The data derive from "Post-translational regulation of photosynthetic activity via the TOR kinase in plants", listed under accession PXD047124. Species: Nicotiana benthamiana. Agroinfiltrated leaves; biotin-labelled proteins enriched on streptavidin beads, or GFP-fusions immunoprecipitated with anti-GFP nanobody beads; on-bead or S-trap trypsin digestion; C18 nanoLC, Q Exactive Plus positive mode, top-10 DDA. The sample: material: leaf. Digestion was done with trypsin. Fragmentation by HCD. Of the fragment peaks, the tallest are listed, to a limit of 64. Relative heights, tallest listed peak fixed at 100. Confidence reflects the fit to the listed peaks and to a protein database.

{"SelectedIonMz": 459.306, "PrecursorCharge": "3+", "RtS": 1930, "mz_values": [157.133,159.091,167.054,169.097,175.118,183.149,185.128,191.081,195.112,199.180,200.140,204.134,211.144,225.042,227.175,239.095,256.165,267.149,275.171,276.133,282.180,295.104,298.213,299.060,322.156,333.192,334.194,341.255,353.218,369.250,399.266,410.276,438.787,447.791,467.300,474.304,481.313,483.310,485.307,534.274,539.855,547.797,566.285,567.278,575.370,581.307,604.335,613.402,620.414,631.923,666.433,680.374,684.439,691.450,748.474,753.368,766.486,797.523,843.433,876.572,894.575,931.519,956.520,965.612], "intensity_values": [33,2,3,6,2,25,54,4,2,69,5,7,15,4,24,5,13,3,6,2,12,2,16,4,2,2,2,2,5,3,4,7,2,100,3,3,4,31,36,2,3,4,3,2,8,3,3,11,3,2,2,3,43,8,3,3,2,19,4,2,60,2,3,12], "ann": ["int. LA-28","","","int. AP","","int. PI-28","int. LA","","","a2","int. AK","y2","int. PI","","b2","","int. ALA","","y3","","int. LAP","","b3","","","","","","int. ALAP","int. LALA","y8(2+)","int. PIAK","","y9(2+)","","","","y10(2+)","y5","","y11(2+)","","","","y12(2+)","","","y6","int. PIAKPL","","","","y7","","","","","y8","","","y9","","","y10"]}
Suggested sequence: LLALAPIAKPLAGK
Match confidence: 0.70
Not ruled out: LLAIAPIAKPLAGK (0.30)
These differ only by I and L, which have the same mass.
Precursor neutral mass: 1374.896 Da
Probable co-eluting peptide: FFQLYVYKDR [z=3] - y1 175.118, y4 581.307, y5 680.374, y6 843.433, y7 956.520